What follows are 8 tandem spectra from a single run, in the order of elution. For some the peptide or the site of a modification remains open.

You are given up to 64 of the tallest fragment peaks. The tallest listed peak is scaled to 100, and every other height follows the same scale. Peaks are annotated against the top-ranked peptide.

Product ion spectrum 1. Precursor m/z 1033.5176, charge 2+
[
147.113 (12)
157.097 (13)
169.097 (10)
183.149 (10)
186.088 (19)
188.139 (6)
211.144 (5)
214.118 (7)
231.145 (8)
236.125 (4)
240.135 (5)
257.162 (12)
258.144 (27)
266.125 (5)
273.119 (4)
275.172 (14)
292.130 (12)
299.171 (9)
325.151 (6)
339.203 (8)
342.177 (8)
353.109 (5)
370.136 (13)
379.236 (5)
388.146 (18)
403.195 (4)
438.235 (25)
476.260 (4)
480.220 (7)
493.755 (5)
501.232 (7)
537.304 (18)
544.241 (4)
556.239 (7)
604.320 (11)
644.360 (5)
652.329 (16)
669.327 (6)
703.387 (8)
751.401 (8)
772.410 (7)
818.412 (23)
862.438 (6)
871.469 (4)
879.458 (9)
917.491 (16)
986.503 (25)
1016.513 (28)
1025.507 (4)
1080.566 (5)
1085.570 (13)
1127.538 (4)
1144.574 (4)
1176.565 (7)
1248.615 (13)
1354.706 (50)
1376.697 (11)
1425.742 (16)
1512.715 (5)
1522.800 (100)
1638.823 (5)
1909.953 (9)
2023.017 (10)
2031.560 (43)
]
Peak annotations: 147.113 -> y1, 275.172 -> y2, 438.235 -> y3, 537.304 -> y4, 652.329 -> y5, 751.401 -> y6, 879.458 -> y7, 1016.513 -> y8, 1144.574 -> y9, 1354.706 -> y11, 1425.742 -> y12, 1522.800 -> y13, 1909.953 -> y17, 157.097 -> b1, 214.118 -> b2, 342.177 -> b3, 544.241 -> b5, 257.162 -> y2-H2O, 258.144 -> y2-NH3, 862.438 -> y7-NH3, 1127.538 -> y9-NH3, 325.151 -> b3-NH3, 1512.715 -> b14-NH3, 169.097 -> int(PA), 183.149 -> int(PL-CO), 186.088 -> int(GQ), 211.144 -> int(PL), 266.125 -> int(QH), 273.119 -> int(GQS), 292.130 -> int(YQ), 339.203 -> int(PLQ), 379.236 -> int(PAPL), 388.146 -> int(GQSD), 476.260 -> int(PLQH), 480.220 -> int(HQVD), 604.320 -> int(PLQHQ), 703.387 -> int(PLQHQV)
Interpretation: [+43.0058]-LGQSDPAPLQHQVDVYQK (confidence 0.90)
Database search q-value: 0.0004
Residues the ladder does not order: S4-D5, P8-L9

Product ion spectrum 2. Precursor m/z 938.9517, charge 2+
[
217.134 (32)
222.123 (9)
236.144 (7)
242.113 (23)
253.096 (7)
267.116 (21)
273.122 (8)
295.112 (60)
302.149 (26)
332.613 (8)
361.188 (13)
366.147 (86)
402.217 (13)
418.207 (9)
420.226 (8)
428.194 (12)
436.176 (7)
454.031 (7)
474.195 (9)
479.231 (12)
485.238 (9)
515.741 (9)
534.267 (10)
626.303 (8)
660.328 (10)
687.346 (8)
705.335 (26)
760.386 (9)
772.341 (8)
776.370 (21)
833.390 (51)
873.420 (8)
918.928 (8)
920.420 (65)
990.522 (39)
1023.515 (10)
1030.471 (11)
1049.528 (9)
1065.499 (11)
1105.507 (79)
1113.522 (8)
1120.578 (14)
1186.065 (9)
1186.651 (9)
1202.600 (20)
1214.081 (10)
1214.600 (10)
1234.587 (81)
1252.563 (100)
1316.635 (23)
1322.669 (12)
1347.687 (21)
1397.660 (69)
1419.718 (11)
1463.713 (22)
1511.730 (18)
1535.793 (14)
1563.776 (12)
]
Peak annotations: 1234.587 -> y12, 1397.660 -> y13, 295.112 -> b2, 366.147 -> b3, 479.231 -> b4, 1563.776 -> y15-H2O, 302.149 -> b3-CH4SO, 267.116 -> a2
Interpretation: M[+15.9949]FAIYDGFDGLANGQIK isolated at M+1 (confidence 0.50)

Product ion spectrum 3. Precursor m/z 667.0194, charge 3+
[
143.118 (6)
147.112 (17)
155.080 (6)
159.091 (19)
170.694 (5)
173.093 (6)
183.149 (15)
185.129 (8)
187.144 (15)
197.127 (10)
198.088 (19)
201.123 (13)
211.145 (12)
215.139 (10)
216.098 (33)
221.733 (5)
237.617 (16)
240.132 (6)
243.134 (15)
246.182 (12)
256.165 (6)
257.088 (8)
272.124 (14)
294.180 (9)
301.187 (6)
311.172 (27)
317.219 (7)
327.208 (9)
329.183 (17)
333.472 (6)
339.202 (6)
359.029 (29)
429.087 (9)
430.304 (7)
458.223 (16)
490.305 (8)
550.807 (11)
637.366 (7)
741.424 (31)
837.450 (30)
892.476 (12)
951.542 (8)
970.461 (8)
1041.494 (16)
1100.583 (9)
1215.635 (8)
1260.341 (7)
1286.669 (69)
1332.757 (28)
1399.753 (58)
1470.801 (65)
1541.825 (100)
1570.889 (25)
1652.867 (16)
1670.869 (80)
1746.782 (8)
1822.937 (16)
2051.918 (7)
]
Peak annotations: 147.112 -> y1, 246.182 -> y2, 317.219 -> y3, 430.304 -> y4, 550.807 -> y10(2+), 1215.635 -> y11, 1286.669 -> y12, 1399.753 -> y13, 1470.801 -> y14, 1541.825 -> y15, 1670.869 -> y16, 892.476 -> y17(2+), 216.098 -> b2, 329.183 -> b3, 458.223 -> b4, 1652.867 -> y16-H2O, 198.088 -> b2-H2O, 311.172 -> b3-H2O, 301.187 -> a3, 185.129 -> int(AI), 187.144 -> int(TL-CO), 197.127 -> int(TL-H2O), 215.139 -> int(TL), 243.134 -> int(LE), 256.165 -> int(AAI), 272.124 -> int(EAA)
Interpretation: [+43.0058]-ATLEAAIADAEQRGELAVK (confidence 0.85)
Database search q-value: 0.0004
Residues the ladder does not order: A1-T2, A10-E15

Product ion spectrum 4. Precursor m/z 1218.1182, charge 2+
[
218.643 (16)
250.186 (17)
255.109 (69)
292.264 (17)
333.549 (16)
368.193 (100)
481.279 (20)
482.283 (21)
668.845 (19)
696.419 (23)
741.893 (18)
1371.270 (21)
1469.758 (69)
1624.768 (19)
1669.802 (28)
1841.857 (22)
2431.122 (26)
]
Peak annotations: 482.283 -> y4, 696.419 -> y6, 1469.758 -> y13, 1669.802 -> y15, 1841.857 -> y17, 255.109 -> b3, 368.193 -> b4, 481.279 -> b5
Interpretation: [+43.0058]-PGGLLLGDEAPNFEANTTIGHIR (confidence 0.40)

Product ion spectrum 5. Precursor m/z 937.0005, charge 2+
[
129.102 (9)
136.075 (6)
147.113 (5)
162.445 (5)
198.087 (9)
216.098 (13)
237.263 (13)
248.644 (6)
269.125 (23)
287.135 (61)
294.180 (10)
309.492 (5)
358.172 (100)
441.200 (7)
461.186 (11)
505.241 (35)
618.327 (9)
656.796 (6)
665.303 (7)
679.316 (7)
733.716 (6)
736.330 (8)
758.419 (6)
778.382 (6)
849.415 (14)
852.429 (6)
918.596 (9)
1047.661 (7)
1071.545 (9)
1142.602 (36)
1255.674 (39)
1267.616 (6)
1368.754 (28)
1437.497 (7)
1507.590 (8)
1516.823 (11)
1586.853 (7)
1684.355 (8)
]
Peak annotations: 147.113 -> y1, 294.180 -> y2, 1071.545 -> y9, 1142.602 -> y10, 1255.674 -> y11, 1368.754 -> y12, 758.419 -> y13(2+), 1586.853 -> y14, 216.098 -> b2, 287.135 -> b3, 358.172 -> b4, 505.241 -> b5, 618.327 -> b6, 129.102 -> y1-H2O, 198.087 -> b2-H2O, 269.125 -> b3-H2O
Interpretation: [+43.0058]-ATAAFILANEHNVALFK (confidence 0.90)
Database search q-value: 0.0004
Residues the ladder does not order: A1-T2, N9-L15

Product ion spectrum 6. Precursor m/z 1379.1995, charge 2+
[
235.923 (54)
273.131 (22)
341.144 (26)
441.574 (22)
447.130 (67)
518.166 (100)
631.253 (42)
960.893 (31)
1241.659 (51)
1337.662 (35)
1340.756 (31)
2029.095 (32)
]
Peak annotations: 1241.659 -> y11, 1340.756 -> y12, 447.130 -> b4, 518.166 -> b5, 631.253 -> b6
Interpretation: [+43.0058]-GGC[+57.0215]EAIVDTGTSLLVGPVDEVKELQK (confidence 0.40)

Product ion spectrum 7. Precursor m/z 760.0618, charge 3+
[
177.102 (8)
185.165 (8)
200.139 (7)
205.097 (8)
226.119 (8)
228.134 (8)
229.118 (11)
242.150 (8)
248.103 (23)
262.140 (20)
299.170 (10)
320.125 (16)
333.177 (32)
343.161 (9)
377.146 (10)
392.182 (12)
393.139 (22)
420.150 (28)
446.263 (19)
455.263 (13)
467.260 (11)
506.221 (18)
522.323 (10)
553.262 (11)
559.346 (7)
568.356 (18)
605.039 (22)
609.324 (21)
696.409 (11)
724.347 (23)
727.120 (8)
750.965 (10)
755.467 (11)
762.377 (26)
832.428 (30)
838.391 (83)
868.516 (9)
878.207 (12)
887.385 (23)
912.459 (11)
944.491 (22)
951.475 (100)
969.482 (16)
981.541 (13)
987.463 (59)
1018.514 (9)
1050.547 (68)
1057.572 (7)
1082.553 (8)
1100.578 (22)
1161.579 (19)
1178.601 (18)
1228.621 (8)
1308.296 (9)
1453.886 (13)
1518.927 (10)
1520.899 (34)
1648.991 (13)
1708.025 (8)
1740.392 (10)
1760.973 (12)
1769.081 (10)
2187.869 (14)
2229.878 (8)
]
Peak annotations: 262.140 -> y2, 333.177 -> y3, 446.263 -> y4, 609.324 -> y5, 724.347 -> y6, 838.391 -> y7, 951.475 -> y8, 1050.547 -> y9, 1178.601 -> y10, 248.103 -> b2, 420.150 -> b4, 762.377 -> b7, 1100.578 -> b11, 1228.621 -> b12, 1161.579 -> y10-NH3, 912.459 -> b9-H2O, 969.482 -> b10-H2O, 1082.553 -> b11-H2O, 177.102 -> int(FG-CO), 200.139 -> int(QV-CO), 205.097 -> int(FG), 226.119 -> int(PAG), 228.134 -> int(QV), 229.118 -> int(DL), 242.150 -> int(LQ), 299.170 -> int(GLQ), 320.125 -> int(FGD), 343.161 -> int(LND), 392.182 -> int(DYL), 393.139 -> int(NDY), 455.263 -> int(QVLN), 467.260 -> int(PAGLQ), 506.221 -> int(LNDY)
Interpretation: [+43.0058]-GFGDLKTPAGLQVLNDYLADK (confidence 0.85)
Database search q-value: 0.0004
Residues the ladder does not order: G1-F2, G3-D4, L5-T7, P8-L11, D20-K21

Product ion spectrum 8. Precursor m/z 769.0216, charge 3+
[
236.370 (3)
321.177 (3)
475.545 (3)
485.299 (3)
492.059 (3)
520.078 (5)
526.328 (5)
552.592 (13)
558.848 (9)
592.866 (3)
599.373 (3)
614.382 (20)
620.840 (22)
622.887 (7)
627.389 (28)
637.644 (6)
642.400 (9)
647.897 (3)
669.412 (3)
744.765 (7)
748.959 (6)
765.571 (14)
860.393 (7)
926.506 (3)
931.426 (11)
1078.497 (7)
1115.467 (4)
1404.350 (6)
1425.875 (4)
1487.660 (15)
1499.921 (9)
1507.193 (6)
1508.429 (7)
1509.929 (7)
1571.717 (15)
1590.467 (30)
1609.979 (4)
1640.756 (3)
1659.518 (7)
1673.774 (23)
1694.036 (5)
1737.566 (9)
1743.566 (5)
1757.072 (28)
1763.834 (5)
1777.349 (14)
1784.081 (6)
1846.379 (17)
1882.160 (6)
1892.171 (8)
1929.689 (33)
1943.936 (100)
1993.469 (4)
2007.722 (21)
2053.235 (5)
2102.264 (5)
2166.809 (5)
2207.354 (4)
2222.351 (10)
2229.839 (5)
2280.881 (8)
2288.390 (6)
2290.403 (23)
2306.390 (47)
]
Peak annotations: 321.177 -> y3, 860.393 -> b7, 931.426 -> b8, 1078.497 -> b9
Interpretation: [+43.0058]-VRGPEYDAFLDEFMEAASSK (confidence 0.25)

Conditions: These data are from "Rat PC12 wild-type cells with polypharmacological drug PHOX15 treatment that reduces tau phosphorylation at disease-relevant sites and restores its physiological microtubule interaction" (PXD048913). The sample was obtained from Rattus norvegicus. The protease used was trypsin. Instrument used: Q Exactive.